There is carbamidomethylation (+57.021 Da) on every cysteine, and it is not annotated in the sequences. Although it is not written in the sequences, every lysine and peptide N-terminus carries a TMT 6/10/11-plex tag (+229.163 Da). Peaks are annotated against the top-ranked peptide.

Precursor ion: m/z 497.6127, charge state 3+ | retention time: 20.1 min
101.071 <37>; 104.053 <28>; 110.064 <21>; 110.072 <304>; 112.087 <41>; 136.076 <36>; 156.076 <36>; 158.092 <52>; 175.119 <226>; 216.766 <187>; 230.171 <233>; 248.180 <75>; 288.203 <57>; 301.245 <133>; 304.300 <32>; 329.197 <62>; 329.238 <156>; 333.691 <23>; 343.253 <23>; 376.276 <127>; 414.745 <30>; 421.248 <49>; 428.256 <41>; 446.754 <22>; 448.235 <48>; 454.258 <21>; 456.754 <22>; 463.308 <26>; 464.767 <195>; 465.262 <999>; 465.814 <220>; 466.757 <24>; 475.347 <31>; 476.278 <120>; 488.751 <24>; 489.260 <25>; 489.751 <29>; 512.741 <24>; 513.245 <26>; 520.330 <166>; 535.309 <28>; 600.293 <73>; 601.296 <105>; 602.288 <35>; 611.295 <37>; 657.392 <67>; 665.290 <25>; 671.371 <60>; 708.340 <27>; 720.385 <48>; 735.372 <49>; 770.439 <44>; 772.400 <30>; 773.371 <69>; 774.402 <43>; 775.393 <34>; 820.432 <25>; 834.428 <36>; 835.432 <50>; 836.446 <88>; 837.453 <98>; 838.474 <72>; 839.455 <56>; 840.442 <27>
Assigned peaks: imm. H (110.07), intact tag (230.17), y3 (520.33), b1 (329.24), a1 (301.25), y1 (376.28), b2 (476.28), y4 (657.39), y4^2 (329.20), b4-CH4SO (671.37), b4 (735.37), b5-CH4SO (770.44), imm. Q (101.07), imm. M (104.05), y2 (463.31)
Putative peptide: VM(ox)MQVHGSK
Estimated probability: 95%
Formula: C58[13C]8H113N15[15N]2O17S2
Cleavages seen: 7 of 8
Source protein: Mitochondrial adenyl nucleotide antiporter SLC25A24 (Slc25a24, B1WC67)
Neutral mass: 1489.816 Da

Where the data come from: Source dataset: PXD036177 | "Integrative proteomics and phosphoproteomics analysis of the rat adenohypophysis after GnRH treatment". In terms of species, the sample is from Rattus norvegicus. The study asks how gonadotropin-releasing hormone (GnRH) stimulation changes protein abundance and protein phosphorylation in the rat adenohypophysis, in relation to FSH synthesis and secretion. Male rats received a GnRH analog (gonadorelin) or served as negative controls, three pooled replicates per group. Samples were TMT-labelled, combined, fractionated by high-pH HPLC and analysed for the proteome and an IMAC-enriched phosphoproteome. The proteins had been digested by trypsin. Fragmentation was carried out by HCD, with Q Exactive HF as the instrument.